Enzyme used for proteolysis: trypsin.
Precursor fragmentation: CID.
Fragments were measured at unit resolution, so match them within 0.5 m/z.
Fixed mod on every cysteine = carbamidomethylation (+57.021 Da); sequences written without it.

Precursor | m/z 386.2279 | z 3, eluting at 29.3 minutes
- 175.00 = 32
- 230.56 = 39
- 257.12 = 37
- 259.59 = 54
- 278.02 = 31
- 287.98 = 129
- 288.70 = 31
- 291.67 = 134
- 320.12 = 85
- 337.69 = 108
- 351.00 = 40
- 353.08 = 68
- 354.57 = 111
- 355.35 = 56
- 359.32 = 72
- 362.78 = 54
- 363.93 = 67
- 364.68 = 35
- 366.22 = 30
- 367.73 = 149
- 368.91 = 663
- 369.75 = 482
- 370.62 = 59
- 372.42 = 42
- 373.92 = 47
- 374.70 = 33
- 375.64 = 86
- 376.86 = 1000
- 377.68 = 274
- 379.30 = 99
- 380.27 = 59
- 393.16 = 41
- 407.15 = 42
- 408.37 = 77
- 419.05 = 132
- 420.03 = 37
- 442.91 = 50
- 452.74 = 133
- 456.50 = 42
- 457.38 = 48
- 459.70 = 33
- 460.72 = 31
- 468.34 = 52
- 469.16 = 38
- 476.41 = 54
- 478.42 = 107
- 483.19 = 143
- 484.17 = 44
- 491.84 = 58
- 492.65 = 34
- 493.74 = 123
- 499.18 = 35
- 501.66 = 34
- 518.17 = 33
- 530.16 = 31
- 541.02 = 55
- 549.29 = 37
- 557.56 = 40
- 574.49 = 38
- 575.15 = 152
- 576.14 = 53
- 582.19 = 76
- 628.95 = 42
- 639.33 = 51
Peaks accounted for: 175.00 [y1] | 287.98 [y5 2+] | 291.67 [b6 2+] | 320.12 [b7 2+] | 337.69 [y6 2+] | 419.05 [y3] | 420.03 [y3 13C] | 483.19 [b5] | 484.17 [b5 13C] | 518.17 [y4] | 575.15 [y5] | 576.14 [y5 13C] | 582.19 [b6] | 639.33 [b7]
Leading candidate: KGVVVVGVEDR
Match probability: 99%
Close rivals: nothing close
Modified residues: none
Calculated mass: 1155.6612 Da
Precursor error: +0.6 ppm
Explained intensity: 20%
Order taken from the database: K1-V5, E9-D10